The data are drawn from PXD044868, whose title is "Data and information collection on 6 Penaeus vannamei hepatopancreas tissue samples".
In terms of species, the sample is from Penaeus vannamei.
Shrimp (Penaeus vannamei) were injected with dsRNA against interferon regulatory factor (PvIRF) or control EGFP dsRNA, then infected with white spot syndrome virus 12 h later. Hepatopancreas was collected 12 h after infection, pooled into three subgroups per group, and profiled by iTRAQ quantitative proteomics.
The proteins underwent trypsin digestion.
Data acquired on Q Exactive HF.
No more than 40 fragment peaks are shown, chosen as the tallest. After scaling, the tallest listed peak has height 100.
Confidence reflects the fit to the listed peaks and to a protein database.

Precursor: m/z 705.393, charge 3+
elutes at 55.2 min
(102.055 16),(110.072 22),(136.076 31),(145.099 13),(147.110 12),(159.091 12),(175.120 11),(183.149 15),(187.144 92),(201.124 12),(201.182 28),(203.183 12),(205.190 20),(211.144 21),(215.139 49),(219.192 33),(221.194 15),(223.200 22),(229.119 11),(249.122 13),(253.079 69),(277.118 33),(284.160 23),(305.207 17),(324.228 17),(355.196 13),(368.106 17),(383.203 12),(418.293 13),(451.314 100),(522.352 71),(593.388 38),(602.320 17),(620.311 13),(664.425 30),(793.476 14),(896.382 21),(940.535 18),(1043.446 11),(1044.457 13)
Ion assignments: y1 +K[+304.2054] = 451.314, y2 +A = 522.352, y3 +A = 593.388, y4 +A = 664.425, y6 +FE = 940.535, b2 +TL = 215.139, b3-H2O = 284.160, b4-H2O = 355.196, a2 = 187.144, internal PL-CO = 183.149, internal LS = 201.124, internal PL = 211.144, internal FE-CO = 249.122, internal FE = 277.118, internal PLL = 324.228, Imm-E = 102.055, Imm-Y = 136.076
Likeliest peptide: TLSAPLLYDTVFEAAAK[+304.2054] - 0.90
Cleavages seen: 6 of 16 | Source protein: Aminopeptidase NAALADL1 (C7M84_003070, A0A423TP75) | Location: 441-457 | Organism: Penaeus vannamei | Order not fixed by the main ion series: T1-L2, S3-V11, F12-E13